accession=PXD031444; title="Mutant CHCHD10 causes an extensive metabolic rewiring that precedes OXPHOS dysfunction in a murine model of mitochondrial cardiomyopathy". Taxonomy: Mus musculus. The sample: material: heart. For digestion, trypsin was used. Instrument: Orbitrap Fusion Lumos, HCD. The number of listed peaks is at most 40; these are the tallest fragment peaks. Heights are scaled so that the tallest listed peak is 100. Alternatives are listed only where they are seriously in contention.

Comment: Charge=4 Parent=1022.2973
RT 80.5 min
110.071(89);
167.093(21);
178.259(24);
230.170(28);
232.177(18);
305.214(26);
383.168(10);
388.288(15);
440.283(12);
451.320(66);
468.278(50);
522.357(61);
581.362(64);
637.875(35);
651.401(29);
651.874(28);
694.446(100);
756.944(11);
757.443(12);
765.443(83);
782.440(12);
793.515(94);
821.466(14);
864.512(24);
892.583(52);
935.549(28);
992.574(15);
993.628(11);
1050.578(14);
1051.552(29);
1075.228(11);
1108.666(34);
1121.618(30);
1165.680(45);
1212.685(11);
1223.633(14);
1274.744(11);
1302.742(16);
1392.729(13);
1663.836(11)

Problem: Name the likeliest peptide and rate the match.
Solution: {"[TMTpro]-YLIVVTDGHPLEGYK[TMTpro]EPC[Carbamidomethyl]GGLEDAVNEAK[TMTpro]": 0.99}

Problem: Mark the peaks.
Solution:
m/z 451.320: y1
m/z 522.357: y2
m/z 651.401: y3
m/z 765.443: y4
m/z 864.512: y5
m/z 935.549: y6
m/z 1050.578: y7
m/z 1663.836: y13
m/z 1392.729: y20²⁺
m/z 468.278: b1
m/z 581.362: b2
m/z 694.446: b3
m/z 793.515: b4
m/z 892.583: b5
m/z 993.628: b6
m/z 1108.666: b7
m/z 1165.680: b8
m/z 1302.742: b9
m/z 651.874: b9²⁺
m/z 756.944: b11²⁺
m/z 821.466: b12²⁺
m/z 440.283: a1
m/z 1274.744: a9
m/z 782.440: int EGYK[TMTpro]
m/z 992.574: int PLEGYK[TMTpro]
m/z 110.071: Imm-H
m/z 305.214: intact tag
m/z 757.443: b11²⁺ 13C

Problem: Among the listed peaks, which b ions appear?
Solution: b1, b2, b3, b4, b5, b6, b7, b8, b9, b11 and b12.

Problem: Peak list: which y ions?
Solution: y1, y2, y3, y4, y5, y6, y7, y13 and y20.

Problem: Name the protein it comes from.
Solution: Collagen alpha-1(VI) chain (Col6a1, Q04857), residues 151 to 179.

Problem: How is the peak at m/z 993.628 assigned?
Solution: m/z 993.628 represents b6, namely the first 6 residues (YLIVVT), charge 1+.